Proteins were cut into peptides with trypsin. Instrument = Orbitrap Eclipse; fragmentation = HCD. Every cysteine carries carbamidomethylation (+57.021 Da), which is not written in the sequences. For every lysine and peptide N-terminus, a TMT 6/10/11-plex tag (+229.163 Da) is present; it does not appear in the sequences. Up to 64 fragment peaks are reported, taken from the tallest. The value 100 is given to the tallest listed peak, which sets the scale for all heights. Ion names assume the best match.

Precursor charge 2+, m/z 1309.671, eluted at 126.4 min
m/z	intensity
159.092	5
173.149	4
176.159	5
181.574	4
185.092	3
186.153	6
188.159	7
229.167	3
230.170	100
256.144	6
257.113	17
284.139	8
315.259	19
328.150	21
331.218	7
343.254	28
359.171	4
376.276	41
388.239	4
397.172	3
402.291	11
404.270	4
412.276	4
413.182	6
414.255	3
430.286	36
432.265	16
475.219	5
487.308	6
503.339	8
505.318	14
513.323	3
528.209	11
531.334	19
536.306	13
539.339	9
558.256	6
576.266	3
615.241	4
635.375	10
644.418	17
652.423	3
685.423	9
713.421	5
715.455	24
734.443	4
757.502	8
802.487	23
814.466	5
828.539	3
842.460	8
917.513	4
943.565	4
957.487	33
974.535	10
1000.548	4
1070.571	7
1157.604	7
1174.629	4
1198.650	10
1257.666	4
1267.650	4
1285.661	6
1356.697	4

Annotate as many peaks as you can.
ion	m/z
y1 +K	376.276
y2 +E	505.318
y4 +PL	715.455
y5 +S	802.487
y6 +D	917.513
b1 +L	343.254
b2 +S	430.286
b4 +PW	713.421
b5 +E	842.460
b6 +D	957.487
b7 +L	1070.571
b8 +S	1157.604
b9 +Q	1285.661
b10 +A	1356.697
y2-H2O	487.308
y7-CH4SO	1000.548
y9-CH4SO	1198.650
b2-H2O	412.276
b9-H2O	1267.650
a1	315.259
a2	402.291
a4	685.423
a5	814.466
a9	1257.666
internal-SP	185.092
internal-PW-CO	256.144
internal-PW	284.139
internal-PWE	413.182
internal-PWED	528.209
imm. W	159.092
cleaved tag	230.170

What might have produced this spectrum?
LSPWEDLSQAPTM[+15.9949]DSPLEK
Certainty: 0.99
Apparently also in the isolation window: TTVLLADM[+15.9949]NDFGTVNEIYK [z=2] - b2 432.265, b3 531.334, y2 539.339, b4 644.418, y3 652.423, b5 757.502, b6 828.539, b7 943.565